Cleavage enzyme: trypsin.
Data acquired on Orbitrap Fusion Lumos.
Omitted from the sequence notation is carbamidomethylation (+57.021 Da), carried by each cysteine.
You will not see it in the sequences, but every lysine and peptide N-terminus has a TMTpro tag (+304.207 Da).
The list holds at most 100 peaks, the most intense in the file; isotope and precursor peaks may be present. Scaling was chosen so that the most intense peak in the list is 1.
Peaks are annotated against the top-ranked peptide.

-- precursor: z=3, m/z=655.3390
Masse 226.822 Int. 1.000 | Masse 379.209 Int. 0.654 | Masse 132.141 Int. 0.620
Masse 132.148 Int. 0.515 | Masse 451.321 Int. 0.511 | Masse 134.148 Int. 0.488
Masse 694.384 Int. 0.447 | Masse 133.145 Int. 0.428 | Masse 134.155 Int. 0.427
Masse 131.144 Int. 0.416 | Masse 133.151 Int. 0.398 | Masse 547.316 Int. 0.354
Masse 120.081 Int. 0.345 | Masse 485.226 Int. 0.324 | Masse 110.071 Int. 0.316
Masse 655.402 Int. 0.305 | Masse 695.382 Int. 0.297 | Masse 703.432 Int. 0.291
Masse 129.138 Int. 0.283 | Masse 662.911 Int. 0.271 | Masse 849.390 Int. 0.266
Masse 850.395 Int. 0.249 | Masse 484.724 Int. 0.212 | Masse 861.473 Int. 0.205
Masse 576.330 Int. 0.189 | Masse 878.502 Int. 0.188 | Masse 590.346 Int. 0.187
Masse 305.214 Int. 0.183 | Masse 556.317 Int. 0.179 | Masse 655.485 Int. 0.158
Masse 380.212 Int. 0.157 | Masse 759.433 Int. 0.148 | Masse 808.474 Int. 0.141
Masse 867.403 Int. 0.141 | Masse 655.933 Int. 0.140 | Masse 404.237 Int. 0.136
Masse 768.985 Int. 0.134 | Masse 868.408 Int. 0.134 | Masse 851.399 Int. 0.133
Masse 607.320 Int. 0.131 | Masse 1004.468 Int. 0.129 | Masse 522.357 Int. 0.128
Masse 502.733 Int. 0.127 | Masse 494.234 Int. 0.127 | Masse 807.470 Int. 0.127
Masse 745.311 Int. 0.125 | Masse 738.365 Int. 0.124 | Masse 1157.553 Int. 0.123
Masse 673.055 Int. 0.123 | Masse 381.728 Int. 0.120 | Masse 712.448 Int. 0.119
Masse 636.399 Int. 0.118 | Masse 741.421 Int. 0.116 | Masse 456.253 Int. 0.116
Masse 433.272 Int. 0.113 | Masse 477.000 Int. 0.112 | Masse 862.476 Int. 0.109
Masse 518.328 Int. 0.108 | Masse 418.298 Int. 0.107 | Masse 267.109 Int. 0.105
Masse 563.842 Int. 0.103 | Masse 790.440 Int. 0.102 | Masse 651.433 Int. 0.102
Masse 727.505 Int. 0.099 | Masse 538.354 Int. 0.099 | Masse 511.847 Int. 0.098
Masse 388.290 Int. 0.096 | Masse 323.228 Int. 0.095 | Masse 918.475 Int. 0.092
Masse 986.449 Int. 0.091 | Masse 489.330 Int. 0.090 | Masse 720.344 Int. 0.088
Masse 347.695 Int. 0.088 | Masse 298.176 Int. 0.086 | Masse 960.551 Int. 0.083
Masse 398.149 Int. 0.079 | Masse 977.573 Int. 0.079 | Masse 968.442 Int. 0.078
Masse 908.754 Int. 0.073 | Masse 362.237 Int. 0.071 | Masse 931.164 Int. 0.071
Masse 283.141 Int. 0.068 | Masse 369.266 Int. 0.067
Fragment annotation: no assignments
Best match: unidentified